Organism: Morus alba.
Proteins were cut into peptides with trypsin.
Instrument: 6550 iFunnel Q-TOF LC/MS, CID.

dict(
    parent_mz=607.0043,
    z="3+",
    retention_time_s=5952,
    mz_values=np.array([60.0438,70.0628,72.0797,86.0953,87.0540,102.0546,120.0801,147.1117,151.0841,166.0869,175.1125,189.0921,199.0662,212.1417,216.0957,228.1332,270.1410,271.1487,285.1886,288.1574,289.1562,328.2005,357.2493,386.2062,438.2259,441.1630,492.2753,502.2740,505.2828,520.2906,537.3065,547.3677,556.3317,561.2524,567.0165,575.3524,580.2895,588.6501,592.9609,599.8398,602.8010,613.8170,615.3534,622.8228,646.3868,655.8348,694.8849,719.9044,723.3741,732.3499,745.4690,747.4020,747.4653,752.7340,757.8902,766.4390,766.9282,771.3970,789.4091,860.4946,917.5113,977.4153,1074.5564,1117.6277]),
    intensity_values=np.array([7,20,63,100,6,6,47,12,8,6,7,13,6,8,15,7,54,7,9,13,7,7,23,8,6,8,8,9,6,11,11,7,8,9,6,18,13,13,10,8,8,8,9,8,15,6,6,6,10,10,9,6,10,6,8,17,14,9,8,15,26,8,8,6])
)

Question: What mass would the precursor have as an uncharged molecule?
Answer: The m/z less the proton mass (1.00728), all multiplied by 3, is 1817.991 Da.

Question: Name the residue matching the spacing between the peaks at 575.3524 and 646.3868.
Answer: With a residue mass of 71.0371, alanine (A) matches the gap of 71.0344.

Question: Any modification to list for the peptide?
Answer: No modification to report.

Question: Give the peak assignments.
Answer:
60.04 imm. S
70.06 imm. P
72.08 imm. V
86.10 imm. L/I
120.08 imm. F
147.11 y_1
270.14 b_3-18
288.16 b_3
357.25 y_3
537.31 b_6-18
575.35 y_5
615.35 internal PGIFSI
646.39 y_6
745.47 y_7
766.44 y_15(2+)
771.40 b_8-18
789.41 b_8
860.49 y_8
917.51 y_9
1074.56 b_11
1117.63 y_11

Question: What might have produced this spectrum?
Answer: TSVPGIFSIGDVAAFPLK
Certainty: 0.99
Also possible: none